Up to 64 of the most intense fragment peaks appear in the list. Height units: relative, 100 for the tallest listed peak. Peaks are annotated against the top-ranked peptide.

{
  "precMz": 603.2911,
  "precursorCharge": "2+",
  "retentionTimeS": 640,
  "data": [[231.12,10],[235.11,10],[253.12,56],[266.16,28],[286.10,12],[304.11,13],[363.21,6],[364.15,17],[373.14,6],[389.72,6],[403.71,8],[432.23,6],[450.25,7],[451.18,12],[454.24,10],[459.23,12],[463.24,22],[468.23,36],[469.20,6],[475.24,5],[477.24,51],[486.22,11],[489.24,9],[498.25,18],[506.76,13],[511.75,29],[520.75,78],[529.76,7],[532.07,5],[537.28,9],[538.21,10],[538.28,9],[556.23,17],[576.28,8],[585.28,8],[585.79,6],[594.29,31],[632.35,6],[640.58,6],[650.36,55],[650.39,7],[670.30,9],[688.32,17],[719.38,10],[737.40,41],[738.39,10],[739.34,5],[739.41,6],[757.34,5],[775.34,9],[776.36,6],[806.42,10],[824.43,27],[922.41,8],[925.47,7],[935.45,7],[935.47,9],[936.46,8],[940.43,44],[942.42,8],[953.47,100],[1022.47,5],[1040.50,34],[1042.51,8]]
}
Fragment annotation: 253.12 (y2+ +SF), 469.20 (y4+ +SE), 556.23 (y5+ +S), 940.43 (y9+), 266.16 (b2+ +KH), 363.21 (b3+ +P), 450.25 (b4+ +S), 537.28 (b5+ +S), 650.36 (b6+ +I), 737.40 (b7+ +S), 824.43 (b8+ +S), 953.47 (b9+ +E), 477.24 (b9++), 1040.50 (b10+ +S), 520.75 (b10++), 235.11 (y2-H2O+), 364.15 (y3-H2O+), 451.18 (y4-H2O+), 538.21 (y5-H2O+), 922.41 (y9-H2O+), 432.23 (b4-H2O+), 632.35 (b6-H2O+), 719.38 (b7-H2O+), 806.42 (b8-H2O+), 403.71 (b8-H2O++), 935.45 (b9-H2O+), 468.23 (b9-H2O++), 511.75 (b10-H2O++), 925.47 (a9+), 594.29 (p-H2O++), 936.46 (b9-H2O+ isotope)
Best candidate: KHPSSISSESF
Confidence: 0.99
Other contenders: n/a
Molecular formula: C52H80N14O19
Calculated monoisotopic mass: 1204.5724 Da
Intensity explained: 72%
Cleavages seen: 9 of 10
Species: Mus musculus
Measured neutral mass: 1204.568 Da
Order taken from the database: K1-H2

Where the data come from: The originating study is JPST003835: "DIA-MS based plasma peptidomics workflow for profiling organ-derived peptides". Biological source: Mus musculus. The study builds a DIA-MS peptidomics workflow for mouse plasma, using organ-derived peptides to make empirical spectral libraries. Peptide extracts from plasma and eleven organs were acquired by DDA and DIA, used to build libraries, and then applied to plasma DIA data. Sample conditions: material: muscle; extract: endogenous peptide extract. Sample preparation did not include digestion with a protease. The instrument in this experiment was timsTOF HT.